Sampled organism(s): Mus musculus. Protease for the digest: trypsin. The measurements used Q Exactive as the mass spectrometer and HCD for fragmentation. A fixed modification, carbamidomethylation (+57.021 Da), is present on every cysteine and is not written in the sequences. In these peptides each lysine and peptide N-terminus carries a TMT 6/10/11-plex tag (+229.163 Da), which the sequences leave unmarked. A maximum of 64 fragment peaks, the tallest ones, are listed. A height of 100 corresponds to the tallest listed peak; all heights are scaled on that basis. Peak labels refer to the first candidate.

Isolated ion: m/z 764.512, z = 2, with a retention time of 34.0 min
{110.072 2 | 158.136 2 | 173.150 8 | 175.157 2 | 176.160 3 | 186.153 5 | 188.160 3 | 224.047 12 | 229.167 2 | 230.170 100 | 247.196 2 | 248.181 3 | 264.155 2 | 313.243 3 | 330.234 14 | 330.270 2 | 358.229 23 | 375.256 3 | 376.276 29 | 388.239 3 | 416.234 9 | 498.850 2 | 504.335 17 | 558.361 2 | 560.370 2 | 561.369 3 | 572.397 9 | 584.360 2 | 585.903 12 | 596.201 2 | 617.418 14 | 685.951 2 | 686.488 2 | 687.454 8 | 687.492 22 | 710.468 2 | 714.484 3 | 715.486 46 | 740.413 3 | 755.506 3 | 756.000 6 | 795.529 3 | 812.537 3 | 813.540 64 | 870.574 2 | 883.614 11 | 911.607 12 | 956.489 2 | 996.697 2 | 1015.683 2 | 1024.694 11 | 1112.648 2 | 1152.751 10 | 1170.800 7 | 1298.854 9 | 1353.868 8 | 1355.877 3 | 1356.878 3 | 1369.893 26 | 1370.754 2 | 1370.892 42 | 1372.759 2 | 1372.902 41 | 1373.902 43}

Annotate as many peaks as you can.
230.170: whole tag, 330.234: a1, 358.229: b1, 376.276: y1, 504.335: y2, 585.903: y6++, 617.418: y3, 687.492: a2, 715.486: b2, 755.506: parent-H2O++, 756.000: parent-NH3++, 812.537: b3, 813.540: y5, 883.614: a4, 911.607: b4, 996.697: a5, 1024.694: b5, 1152.751: b6, 1170.800: y6

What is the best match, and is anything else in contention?
QKPVLQK - 0.99